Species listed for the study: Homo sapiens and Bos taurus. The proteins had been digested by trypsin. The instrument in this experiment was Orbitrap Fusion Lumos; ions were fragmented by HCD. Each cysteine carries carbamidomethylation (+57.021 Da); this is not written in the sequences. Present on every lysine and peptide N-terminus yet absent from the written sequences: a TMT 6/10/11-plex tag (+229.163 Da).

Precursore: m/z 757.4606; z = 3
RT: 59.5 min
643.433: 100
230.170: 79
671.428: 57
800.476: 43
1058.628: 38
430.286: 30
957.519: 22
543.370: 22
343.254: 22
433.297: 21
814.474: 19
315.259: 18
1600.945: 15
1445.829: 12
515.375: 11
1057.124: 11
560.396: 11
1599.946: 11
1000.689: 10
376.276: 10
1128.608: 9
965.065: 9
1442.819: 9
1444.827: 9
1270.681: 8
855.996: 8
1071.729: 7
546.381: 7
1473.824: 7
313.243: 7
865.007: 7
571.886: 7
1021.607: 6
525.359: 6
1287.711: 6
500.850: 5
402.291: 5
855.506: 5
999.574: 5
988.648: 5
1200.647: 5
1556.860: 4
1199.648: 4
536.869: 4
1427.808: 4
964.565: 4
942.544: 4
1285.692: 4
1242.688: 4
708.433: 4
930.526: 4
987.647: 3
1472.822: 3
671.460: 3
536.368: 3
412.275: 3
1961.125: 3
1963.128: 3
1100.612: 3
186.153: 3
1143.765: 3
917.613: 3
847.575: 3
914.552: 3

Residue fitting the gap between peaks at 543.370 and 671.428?
The step is 128.058; glutamine (Q) has residue mass 128.059 and matches it.

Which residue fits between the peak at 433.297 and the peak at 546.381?
gap=113.084; residue=leucine or isoleucine (L/I); residue mass=113.084

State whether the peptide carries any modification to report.
Modifications to report: none.

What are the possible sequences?
LSLQPSSGEAAKPLGK
Conf.: 99%
Other candidates: n/a

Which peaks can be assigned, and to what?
{"y1": 376.276, "y2": 433.297, "y3": 546.381, "y4": 643.433, "y5": 1000.689, "y5++": 500.850, "y6": 1071.729, "y6++": 536.368, "y7++": 571.886, "y10++": 708.433, "y12": 1599.946, "y12++": 800.476, "y15++": 964.565, "b1": 343.254, "b2": 430.286, "b3": 543.370, "b4": 671.428, "b6": 855.506, "b7": 942.544, "b8": 999.574, "b9": 1128.608, "b10": 1199.648, "b11": 1270.681, "b12++": 814.474, "y13-NH3++": 855.996, "b2-H2O": 412.275, "b3-H2O": 525.359, "a1": 315.259, "a2": 402.291, "a3": 515.375, "a7": 914.552, "a9": 1100.612, "a11": 1242.688, "cleaved tag": 230.170, "y6++ isotope": 536.869, "y15++ isotope": 965.065, "b10 isotope": 1200.647, "y12 isotope": 1600.945}

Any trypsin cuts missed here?
The peptide contains none.

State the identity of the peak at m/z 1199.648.
m/z 1199.648 = b10; the first 10 residues (LSLQPSSGEA), charge 1+.

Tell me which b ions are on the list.
b1, b2, b3, b4, b6, b7, b8, b9, b10, b11 and b12.

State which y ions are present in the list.
y1, y2, y3, y4, y5, y6, y7, y10, y12 and y15.